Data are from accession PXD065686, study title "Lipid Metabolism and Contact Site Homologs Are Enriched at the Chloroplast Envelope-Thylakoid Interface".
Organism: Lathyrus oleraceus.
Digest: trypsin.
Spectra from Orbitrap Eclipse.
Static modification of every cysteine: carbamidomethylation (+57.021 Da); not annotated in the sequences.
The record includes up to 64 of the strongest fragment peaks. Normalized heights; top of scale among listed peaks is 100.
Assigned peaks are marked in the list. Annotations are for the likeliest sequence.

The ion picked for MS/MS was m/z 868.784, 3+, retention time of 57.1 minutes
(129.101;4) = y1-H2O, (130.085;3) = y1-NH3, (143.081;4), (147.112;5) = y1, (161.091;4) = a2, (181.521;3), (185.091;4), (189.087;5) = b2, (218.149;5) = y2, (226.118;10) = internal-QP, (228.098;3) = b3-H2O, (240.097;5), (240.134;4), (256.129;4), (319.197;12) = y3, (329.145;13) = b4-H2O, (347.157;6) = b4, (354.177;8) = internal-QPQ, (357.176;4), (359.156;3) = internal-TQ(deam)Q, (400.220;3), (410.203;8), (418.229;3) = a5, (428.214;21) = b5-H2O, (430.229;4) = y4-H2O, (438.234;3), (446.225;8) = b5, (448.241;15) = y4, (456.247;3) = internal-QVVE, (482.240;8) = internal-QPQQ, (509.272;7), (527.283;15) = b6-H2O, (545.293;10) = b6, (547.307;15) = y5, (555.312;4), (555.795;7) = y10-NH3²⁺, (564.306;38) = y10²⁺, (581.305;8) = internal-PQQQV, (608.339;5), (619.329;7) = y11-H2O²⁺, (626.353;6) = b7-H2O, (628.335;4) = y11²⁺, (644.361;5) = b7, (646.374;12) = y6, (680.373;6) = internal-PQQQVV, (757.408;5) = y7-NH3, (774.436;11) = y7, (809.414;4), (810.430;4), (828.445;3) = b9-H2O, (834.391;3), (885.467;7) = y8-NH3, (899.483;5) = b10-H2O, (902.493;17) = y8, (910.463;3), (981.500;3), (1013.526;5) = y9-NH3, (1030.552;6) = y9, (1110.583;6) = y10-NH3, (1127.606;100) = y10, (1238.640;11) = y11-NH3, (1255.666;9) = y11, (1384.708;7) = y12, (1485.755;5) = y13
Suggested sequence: STGTVVVTTATTTQ(deam)QPQQQVVETAK (confident, 98%)
Modifications: deamidation on Q14 | Share of listed intensity explained: 86% | Protein match: Uncharacterized protein (KIW84_064789, A0A9D4WFA7) | Organism: Pisum sativum | Precursor neutral mass: 2603.330 Da | Order taken from the database: S1-T2, G3-T4, T8-T12